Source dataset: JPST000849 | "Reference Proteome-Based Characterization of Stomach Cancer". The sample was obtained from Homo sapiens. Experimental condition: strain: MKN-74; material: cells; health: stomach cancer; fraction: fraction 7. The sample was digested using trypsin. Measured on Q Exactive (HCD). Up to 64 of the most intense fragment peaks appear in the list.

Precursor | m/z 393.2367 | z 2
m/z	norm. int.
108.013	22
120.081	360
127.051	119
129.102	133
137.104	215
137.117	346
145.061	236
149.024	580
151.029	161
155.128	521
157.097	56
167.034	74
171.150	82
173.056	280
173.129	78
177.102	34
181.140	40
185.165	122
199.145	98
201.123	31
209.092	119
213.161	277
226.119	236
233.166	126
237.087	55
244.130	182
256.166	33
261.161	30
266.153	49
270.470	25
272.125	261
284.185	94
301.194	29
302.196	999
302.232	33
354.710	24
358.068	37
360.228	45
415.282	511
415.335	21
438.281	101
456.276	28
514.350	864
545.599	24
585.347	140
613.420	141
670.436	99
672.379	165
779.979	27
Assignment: DGVVLFK(+8) 99%
Modifications: a heavy SILAC label on K7
Theoretical neutral mass: 784.4574 Da
Bond coverage: 6 of 6
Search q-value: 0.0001
Source protein: Protein disulfide-isomerase (P4HB, P07237)
Taxon: Homo sapiens
Order not shown by the fragments: none
Matched peaks:
155.128: y_1
302.196: y_2
415.282: y_3
514.350: y_4
613.420: y_5
670.436: y_6
173.056: b_2
272.125: b_3
137.117: y_1-H2O
284.185: y_2-H2O
145.061: a_2
244.130: a_3
129.102: internal-GV-CO
157.097: internal-GV
171.150: internal-VV-CO
185.165: internal-VL-CO
199.145: internal-VV
213.161: internal-VL
233.166: internal-LF-CO
256.166: internal-GVV
261.161: internal-LF
360.228: internal-VLF
120.081: F immonium